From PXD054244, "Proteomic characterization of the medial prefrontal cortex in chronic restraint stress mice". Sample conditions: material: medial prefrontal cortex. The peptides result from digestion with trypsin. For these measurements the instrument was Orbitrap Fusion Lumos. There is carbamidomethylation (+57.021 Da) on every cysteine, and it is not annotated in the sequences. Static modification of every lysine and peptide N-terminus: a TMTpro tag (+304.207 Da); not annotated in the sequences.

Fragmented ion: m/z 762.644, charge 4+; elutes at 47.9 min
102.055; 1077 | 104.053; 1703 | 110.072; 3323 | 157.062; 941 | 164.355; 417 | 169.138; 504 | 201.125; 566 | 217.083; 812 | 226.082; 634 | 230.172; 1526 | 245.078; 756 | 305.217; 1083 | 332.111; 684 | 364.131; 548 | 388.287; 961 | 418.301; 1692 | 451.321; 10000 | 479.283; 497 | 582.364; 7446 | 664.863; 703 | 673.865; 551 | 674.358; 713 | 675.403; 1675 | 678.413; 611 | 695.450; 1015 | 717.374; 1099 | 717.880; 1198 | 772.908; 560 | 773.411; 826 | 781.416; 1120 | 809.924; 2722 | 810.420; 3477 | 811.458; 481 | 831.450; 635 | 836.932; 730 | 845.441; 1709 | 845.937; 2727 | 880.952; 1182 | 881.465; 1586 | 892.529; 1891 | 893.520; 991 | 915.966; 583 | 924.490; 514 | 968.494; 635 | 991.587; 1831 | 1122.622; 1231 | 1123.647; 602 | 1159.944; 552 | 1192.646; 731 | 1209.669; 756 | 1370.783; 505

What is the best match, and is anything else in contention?
LLTEMVMSHSQGAASSSSEDLMK [secure, 99%]

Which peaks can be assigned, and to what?
451.321  y1
582.364  y2
695.450  y3
418.301  b1
892.529  b5
991.587  b6
1122.622  b7
1209.669  b8
673.865  b9++
717.374  b10++
781.416  b11++
809.924  b12++
845.441  b13++
880.952  b14++
924.490  b15++
678.413  y3-NH3
664.863  b9-H2O++
772.908  b11-NH3++
836.932  b13-NH3++
915.966  b15-NH3++
217.083  SE internal
245.078  ED internal
332.111  SED internal
102.055  Imm-E
104.053  Imm-M
110.072  Imm-H
305.217  intact tag
717.880  b10++ M+1
773.411  b11-NH3++ M+1
810.420  b12++ M+1
845.937  b13++ M+1

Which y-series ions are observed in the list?
y1, y2 and y3.